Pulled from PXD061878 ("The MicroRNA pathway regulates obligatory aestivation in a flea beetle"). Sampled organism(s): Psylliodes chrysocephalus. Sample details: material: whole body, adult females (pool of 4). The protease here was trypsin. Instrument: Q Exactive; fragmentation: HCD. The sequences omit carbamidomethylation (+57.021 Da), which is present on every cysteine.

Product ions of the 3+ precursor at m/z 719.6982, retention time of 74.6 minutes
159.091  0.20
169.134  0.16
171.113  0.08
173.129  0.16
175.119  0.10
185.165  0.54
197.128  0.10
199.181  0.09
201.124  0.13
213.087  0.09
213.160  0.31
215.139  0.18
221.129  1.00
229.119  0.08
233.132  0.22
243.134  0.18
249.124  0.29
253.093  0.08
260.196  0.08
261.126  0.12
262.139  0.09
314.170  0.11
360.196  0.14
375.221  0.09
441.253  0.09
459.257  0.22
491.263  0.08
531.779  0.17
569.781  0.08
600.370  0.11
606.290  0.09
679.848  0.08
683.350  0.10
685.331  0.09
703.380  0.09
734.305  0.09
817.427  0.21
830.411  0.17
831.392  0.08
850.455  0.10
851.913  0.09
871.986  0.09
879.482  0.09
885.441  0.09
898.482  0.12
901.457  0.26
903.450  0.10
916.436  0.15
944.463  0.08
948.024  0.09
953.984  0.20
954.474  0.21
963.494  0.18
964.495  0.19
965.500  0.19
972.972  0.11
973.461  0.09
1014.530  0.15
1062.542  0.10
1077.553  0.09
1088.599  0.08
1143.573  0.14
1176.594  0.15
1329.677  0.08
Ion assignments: 459.257 [y(4)]; 683.350 [y(6) +SH]; 830.411 [y(7) +F]; 901.457 [y(8) +A]; 851.913 [y(15) 2+]; 916.436 [y(16) 2+ +E]; 972.972 [y(17) 2+ +L]; 213.160 [b(2) +VI]; 1014.530 [b(9)]; 1143.573 [b(10) +E]; 441.253 [y(4)-H2O]; 221.129 [y(4)-H2O 2+]; 953.984 [b(17)-NH3 2+]; 185.165 [a(2)]; 314.170 [int LEA]
First choice: VILEAMDELEIAFSHPQSK (prob. 90%)
Modified residues: none; Theoretical neutral mass: 2156.0824 Da; From protein: Acetyl-CoA carboxylase (PSYICH_LOCUS350, A0A9P0CJ11); Protein's organism: Psylliodes chrysocephalus; Residues whose order the peaks leave open: V1-I2, A5-L9, S14-H15, P16-K19